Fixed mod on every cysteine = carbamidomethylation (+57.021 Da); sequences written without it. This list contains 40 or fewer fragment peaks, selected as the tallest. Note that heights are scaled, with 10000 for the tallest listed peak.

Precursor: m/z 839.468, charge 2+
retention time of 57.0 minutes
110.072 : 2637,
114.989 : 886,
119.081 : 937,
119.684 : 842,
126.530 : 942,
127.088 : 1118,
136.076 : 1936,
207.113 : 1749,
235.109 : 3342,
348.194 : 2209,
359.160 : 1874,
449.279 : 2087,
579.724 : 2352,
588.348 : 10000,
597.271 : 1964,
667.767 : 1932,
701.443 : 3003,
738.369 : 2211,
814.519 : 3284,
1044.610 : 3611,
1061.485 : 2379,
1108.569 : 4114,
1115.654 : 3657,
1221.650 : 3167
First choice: AYLSQATELITQALR
Est. probability: 0.99
Other contenders: none
Mods: none
From protein: Sorting nexin-15 (SNX15, Q9NRS6)
Organism: Homo sapiens
Neutral mass: 1676.921 Da
Order taken from the database: A1-Y2, S4-Q5, T7-E8, T11-R15
Peak annotations: 588.348 y5; 1115.654 y10; 1044.610 y9; 235.109 b2; 814.519 y7; 701.443 y6; 348.194 b3; 136.076 immonium Y; 207.113 a2

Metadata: Sample from Homo sapiens. Precursors were fragmented using HCD.